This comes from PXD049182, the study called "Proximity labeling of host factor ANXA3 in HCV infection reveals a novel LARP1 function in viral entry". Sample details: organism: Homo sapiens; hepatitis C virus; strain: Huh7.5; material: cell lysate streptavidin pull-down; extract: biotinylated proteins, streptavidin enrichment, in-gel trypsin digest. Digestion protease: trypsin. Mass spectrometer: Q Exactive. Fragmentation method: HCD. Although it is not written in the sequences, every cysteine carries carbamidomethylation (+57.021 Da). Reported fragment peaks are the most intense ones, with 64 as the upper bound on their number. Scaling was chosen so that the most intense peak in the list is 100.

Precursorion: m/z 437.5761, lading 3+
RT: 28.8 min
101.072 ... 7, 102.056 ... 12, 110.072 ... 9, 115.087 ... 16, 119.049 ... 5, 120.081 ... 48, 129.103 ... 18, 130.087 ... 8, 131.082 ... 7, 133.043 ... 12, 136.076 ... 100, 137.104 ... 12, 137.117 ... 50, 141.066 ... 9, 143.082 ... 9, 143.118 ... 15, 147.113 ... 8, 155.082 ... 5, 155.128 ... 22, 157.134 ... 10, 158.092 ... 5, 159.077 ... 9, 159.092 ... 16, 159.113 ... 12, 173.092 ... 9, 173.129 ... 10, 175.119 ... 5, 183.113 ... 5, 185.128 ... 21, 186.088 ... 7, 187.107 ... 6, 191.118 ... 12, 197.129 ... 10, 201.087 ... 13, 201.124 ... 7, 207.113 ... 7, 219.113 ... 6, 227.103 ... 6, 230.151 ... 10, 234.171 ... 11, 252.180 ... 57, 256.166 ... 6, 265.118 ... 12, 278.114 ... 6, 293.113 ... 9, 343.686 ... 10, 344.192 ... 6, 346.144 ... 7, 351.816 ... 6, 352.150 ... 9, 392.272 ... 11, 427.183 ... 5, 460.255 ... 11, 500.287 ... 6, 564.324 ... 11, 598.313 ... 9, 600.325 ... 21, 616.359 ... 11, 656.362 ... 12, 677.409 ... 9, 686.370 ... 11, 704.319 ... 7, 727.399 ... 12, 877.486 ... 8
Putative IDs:
1) LK(+8.01)STCIYGGAPK(+8.01), low
Observed mass: 1309.706 Da
Annotated peaks: 133.043 (immonium C(cam)) | 136.076 (immonium Y) | 137.117 (y1-H2O) | 155.128 (y1) | 186.088 (internal GGA) | 234.171 (y2-H2O) | 252.180 (y2) | 278.114 (internal YGG) | 598.313 (b5) | 600.325 (y6)